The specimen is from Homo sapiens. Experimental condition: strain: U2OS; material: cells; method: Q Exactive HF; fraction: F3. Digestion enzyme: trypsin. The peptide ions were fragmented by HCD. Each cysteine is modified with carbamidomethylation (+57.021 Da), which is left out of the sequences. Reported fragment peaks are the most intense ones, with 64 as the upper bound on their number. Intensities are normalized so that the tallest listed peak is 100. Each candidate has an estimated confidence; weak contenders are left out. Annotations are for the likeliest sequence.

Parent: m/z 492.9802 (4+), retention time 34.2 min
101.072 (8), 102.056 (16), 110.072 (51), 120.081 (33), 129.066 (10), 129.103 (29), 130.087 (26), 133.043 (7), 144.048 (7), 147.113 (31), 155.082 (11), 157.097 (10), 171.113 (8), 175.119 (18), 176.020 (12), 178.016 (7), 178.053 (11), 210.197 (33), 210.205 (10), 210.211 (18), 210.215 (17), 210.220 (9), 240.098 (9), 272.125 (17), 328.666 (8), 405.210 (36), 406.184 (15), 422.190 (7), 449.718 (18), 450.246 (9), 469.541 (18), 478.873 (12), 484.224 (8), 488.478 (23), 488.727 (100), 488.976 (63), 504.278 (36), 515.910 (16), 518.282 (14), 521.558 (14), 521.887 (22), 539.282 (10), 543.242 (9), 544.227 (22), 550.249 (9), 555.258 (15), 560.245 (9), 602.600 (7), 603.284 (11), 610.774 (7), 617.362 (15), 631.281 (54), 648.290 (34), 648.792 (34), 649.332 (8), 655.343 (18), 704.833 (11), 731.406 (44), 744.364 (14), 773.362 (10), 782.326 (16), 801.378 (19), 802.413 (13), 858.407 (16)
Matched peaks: y(1) 147.113, y(4) 518.282, y(5) 655.343, y(6) 802.413, y(8) 2+ 555.258, y(10) 2+ 648.290, y(11) 2+ 704.833, y(12) 2+ 773.362, y(12) 3+ 515.910, y(1)-H2O 129.103, y(1)-NH3 130.087, y(9)-H2O 2+ 610.774, b(4)-H2O 406.184, b(5)-H2O 543.242, b(5)-NH3 544.227, b(5)-H2O 2+ 272.125, b(6)-H2O 2+ 328.666, b(8)-NH3 2+ 422.190, b(13)-NH3 2+ 782.326, a(1) 101.072, precursor-H2O 4+ 488.478, precursor-NH3 4+ 488.727, internal IG 171.113, imm(E) 102.056, imm(H) 110.072, imm(F) 120.081, imm(C(cam)) 133.043, precursor-NH3 4+ M+1 488.976, y(10) 2+ M+1 648.792
Assignment: QASHHIGEFCFHEIEK
Confidence: 0.99
Molecular formula: C87H125N25O26S | Precursor mass error: -1.6 ppm | Matched intensity: 54% | Protein match: Zinc finger protein 468 (ZNF468, Q5VIY5) | Position in protein: 77-92 | Residues whose order the peaks leave open: Q1-H4, G7-E8, F9-C10, E13-E15